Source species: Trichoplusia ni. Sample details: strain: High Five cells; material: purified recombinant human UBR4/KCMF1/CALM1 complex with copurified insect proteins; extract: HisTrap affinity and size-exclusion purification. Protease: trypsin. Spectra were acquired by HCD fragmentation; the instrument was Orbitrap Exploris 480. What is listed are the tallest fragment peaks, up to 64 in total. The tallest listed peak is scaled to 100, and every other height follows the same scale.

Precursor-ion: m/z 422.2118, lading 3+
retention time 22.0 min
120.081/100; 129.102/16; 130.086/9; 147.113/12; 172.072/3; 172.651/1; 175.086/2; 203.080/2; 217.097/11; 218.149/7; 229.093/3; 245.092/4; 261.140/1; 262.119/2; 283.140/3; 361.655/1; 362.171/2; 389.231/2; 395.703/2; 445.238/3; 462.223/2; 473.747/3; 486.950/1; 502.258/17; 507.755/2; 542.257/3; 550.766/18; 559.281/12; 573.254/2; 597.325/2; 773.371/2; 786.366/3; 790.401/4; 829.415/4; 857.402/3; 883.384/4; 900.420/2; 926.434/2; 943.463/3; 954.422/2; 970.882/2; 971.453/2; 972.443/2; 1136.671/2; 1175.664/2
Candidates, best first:
* FNGGVGRC(+57.02)AQAK [99%]
Modified residues: carbamidomethylation on C8
Theoretical neutral mass: 1263.6142 Da
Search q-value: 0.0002
Neutral mass: 1263.614 Da
Annotated peaks:
120.081/100 <F immonium>; 129.102/16 <y1-H2O>; 130.086/9 <y1-NH3>; 147.113/12 <y1>; 172.072/3 <internal NG>; 172.651/1 <?>; 175.086/2 <?>; 203.080/2 <?>; 217.097/11 <?>; 218.149/7 <y2>; 229.093/3 <internal NGG>; 245.092/4 <b2-NH3>; 261.140/1 <?>; 262.119/2 <b2>; 283.140/3 <?>; 361.655/1 <?>; 362.171/2 <?>; 389.231/2 <?>; 395.703/2 <y7++>; 445.238/3 <y8++>; 462.223/2 <?>; 473.747/3 <y9++>; 486.950/1 <?>; 502.258/17 <y10++>; 507.755/2 <?>; 542.257/3 <?>; 550.766/18 <?>; 559.281/12 <y11++>; 573.254/2 <?>; 597.325/2 <?>; 773.371/2 <y7-NH3>; 786.366/3 <?>; 790.401/4 <y7>; 829.415/4 <?>; 857.402/3 <?>; 883.384/4 <?>; 900.420/2 <?>; 926.434/2 <?>; 943.463/3 <?>; 954.422/2 <?>; 970.882/2 <?>; 971.453/2 <?>; 972.443/2 <?>; 1136.671/2 <?>; 1175.664/2 <?>